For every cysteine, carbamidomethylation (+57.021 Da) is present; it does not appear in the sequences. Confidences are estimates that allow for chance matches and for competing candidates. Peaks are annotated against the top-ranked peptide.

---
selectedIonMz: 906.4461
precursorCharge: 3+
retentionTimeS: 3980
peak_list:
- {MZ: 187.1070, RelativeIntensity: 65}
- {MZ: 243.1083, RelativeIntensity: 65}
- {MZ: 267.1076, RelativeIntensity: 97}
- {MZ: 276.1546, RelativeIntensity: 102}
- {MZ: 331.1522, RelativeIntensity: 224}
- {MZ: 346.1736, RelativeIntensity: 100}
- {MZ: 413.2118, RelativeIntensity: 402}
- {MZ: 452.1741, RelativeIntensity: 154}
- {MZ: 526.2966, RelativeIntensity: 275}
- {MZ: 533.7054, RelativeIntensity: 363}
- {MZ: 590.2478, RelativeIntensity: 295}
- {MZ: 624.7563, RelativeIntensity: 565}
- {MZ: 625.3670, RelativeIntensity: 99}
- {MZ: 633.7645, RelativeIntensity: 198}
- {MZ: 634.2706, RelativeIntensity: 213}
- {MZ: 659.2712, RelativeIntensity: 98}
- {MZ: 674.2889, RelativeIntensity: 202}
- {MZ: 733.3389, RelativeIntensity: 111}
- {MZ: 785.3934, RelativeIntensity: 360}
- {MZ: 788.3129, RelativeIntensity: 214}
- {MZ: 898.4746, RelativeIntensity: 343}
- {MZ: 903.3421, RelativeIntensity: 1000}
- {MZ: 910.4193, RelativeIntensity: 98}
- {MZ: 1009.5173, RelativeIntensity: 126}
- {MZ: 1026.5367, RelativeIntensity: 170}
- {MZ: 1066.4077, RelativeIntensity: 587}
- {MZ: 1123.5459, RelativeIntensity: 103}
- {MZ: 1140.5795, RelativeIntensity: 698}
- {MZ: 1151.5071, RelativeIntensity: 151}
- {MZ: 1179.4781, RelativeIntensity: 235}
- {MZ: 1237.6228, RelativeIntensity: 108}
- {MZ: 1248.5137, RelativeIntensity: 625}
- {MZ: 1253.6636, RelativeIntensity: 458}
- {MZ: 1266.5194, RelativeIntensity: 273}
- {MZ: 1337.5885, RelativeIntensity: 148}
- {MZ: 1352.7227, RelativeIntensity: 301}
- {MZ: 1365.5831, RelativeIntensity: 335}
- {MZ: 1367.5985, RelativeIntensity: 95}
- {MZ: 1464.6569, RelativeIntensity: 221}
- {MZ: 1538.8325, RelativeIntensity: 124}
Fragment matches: y2 +EK = 276.1546, y3 +H = 413.2118, y4 +L = 526.2966, y5 +V = 625.3670, y6 +C = 785.3934, y7 +L = 898.4746, y8 +Q = 1026.5367, y9 +N = 1140.5795, y10 +L = 1253.6636, y11 +V = 1352.7227, y13 +SV = 1538.8325, b2 +[Carbamyl]-RM = 331.1522, b5 +PCA = 659.2712, b6 +E = 788.3129, b7 +D = 903.3421, b7²⁺ = 452.1741, b8 +Y = 1066.4077, b8²⁺ = 533.7054, b9 +L = 1179.4781, b9²⁺ = 590.2478, b10 +S = 1266.5194, b10²⁺ = 633.7645, b11 +V = 1365.5831, b12 +V = 1464.6569, b15²⁺ +LNQ = 910.4193, y8-NH3 = 1009.5173, y9-NH3 = 1123.5459, b10-H2O = 1248.5137, b10-H2O²⁺ = 624.7563, b11-H2O²⁺ = 674.2889, a11 = 1337.5885, SV internal = 187.1070, NQ internal = 243.1083, HE internal = 267.1076, b10²⁺ iso1 = 634.2706
Possible peptides:
* [Carbamyl]-RMPCAEDYLSVVLNQLCVLHEK: 0.70

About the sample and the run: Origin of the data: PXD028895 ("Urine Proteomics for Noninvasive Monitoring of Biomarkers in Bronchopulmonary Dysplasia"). This one is from Homo sapiens. The sample: material: urine; time: within 72 hours of birth; extract: MStern Blotting tryptic digest. The peptides come from proteins digested with trypsin. Instrument: Q Exactive; fragmentation: HCD.